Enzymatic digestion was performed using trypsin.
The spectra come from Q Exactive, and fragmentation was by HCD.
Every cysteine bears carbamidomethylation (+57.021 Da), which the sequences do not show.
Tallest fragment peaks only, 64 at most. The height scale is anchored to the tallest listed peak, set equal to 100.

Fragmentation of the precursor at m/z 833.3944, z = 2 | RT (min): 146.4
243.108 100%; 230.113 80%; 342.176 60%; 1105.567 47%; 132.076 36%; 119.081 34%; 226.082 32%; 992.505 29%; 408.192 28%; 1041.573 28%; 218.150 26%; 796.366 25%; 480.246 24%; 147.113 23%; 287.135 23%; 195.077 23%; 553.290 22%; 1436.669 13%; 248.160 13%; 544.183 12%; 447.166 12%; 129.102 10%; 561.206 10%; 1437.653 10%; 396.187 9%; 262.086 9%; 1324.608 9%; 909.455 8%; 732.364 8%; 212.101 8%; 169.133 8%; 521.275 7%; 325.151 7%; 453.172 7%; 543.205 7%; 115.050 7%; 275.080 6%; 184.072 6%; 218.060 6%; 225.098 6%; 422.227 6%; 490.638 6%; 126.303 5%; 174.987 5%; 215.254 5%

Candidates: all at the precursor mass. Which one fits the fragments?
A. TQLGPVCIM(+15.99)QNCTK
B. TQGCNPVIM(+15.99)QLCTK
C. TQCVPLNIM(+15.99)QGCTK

B, sequence TQGCNPVIM(+15.99)QLCTK. The b and y ion matches total 5 for A, 13 for B and 5 for C.

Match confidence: confident
Fragment assignments:
147.113  y1
248.160  y2
408.192  y3
521.275  y4
796.366  y6
909.455  y7
1105.567  y9
553.290  y9++
1436.669  y12
230.113  b2
287.135  b3
447.166  b4
561.206  b5
129.102  y1-H2O
1041.573  y9-CH4SO
212.101  b2-H2O
544.183  b5-NH3